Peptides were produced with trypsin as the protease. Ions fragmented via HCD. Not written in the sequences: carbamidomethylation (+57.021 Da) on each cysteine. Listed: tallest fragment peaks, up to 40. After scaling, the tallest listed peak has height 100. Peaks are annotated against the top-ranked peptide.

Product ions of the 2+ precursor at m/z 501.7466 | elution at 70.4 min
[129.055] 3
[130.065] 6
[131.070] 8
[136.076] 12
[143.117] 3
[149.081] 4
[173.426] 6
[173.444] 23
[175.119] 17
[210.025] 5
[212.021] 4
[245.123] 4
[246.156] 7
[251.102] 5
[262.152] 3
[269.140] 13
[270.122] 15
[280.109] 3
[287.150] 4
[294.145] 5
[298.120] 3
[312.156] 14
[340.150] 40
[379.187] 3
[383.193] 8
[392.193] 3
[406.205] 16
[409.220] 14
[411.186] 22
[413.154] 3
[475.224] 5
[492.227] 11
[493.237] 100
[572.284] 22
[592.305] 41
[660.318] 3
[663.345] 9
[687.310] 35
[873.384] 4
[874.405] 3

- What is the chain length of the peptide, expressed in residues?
  Length: 10 residues.

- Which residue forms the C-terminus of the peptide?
  Arginine, written R.

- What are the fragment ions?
  175.12 y1 +R
262.15 y2 +S
406.21 y4 +GS
493.24 y5 +S
592.31 y6 +V
663.35 y7 +A
340.15 b3 +(pyro)-QDL
411.19 b4 +A
245.12 y2-NH3
475.22 y5-H2O
312.16 a3
383.19 a4

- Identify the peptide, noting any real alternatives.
  (pyro)-QDLAVSGSSR
Confidence in the match: 99%